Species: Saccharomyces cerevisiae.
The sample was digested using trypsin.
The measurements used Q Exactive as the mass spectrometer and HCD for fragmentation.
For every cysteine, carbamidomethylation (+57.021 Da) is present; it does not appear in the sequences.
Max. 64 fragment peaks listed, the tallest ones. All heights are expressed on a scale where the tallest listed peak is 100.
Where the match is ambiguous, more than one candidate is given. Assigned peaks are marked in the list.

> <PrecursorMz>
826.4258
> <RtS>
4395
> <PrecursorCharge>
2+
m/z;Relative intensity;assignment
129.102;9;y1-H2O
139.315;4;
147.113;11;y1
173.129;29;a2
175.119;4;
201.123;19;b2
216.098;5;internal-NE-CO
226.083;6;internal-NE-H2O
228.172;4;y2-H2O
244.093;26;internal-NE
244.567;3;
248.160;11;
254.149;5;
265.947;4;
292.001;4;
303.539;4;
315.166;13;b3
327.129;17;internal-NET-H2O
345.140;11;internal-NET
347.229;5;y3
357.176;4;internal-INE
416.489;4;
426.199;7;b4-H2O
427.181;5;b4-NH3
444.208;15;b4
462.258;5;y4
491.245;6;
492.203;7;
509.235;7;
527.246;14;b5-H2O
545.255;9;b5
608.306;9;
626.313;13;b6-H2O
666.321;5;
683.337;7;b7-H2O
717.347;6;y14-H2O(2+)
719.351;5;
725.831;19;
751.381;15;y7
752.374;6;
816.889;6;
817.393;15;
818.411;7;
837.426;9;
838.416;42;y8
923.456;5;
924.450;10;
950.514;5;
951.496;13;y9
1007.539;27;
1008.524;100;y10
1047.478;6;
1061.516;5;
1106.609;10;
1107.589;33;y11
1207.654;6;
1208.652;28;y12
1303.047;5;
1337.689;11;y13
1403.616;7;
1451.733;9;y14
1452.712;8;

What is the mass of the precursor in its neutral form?
It comes to 1650.837 Da, via (m/z − 1.00728) × 2.

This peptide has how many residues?
Number of residues: 16.

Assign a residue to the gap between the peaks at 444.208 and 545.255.
The spacing comes out at 101.047. That corresponds to threonine (T), residue mass 101.048.

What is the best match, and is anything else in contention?
1. SINETVGLSSTTN(deam)TVK (prob. 98%)